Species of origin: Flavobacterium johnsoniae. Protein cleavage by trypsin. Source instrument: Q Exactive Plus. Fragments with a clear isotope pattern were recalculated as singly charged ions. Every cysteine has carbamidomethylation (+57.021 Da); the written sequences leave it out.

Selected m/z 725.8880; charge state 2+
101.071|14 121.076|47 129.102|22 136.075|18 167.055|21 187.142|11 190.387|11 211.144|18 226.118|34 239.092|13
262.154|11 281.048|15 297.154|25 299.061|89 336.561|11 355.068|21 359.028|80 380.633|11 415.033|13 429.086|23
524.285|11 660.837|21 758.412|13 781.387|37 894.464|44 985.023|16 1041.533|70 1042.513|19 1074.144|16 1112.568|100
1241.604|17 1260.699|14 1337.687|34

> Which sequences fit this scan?
LPQAFIQEFTTR
Conf.: firm

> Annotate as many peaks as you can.
524.29 is y(4), 781.39 is y(6), 894.46 is y(7), 1041.53 is y(8), 1112.57 is y(9), 1337.69 is y(11), 211.14 is b(2), 660.84 is y(11)-NH3++, 297.15 is internal PQA, 101.07 is Imm-Q